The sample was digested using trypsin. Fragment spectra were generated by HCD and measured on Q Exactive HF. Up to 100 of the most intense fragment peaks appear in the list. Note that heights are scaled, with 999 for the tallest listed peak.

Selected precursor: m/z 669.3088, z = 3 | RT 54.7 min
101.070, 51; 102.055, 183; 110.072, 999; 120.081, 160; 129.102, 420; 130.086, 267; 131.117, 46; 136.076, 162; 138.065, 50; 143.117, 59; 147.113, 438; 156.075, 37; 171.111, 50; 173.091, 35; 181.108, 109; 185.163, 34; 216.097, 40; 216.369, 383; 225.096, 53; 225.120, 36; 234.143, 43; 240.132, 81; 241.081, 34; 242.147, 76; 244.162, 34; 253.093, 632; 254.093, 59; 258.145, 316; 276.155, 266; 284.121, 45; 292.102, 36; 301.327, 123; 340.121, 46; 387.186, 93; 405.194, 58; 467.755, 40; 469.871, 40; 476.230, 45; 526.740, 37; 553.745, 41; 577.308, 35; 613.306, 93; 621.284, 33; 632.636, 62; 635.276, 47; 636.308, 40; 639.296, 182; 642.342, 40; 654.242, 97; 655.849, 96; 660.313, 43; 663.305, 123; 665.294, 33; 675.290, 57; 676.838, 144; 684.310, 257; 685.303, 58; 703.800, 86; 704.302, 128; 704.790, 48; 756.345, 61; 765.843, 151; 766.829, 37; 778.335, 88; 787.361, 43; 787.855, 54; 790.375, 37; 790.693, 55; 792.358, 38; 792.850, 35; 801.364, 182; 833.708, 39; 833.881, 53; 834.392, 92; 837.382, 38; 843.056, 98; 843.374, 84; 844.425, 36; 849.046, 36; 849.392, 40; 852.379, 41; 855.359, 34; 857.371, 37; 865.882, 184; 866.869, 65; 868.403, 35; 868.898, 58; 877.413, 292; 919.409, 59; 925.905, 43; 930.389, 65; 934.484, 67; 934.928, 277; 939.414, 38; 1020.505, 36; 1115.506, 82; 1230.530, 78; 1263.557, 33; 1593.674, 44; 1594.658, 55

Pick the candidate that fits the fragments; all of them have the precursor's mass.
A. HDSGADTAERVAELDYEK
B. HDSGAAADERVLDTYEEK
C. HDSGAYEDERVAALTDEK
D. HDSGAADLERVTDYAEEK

D, which is HDSGAADLERVTDYAEEK. In terms of matched b and y ions, the counts are 8 for A, 10 for B, 8 for C and 17 for D.

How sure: 99%
Fragment annotation:
imm. H 110.072
b2 253.093
y1 147.113
y1-H2O 129.102
y2-H2O 258.145
y16²⁺ 877.413
y17²⁺ 934.928
y1-NH3 130.086
y2 276.155
b13²⁺ 684.310
b16²⁺ 865.882
imm. E 102.055
y5 639.296
b15²⁺ 801.364
imm. Y 136.076
b14²⁺ 765.843
y11²⁺ 676.838
parent-H2O³⁺ 663.305
b7 654.242
y3-H2O 387.186
y16-NH3²⁺ 868.898
y3 405.194
a2 225.096
b3 340.121
y4 476.230
internal SGA 216.097
b15-H2O²⁺ 792.358
b16-NH3²⁺ 857.371
b10²⁺ 526.740
y16-H2O²⁺ 868.403
b15-NH3²⁺ 792.850
y7 855.359
y5-H2O 621.284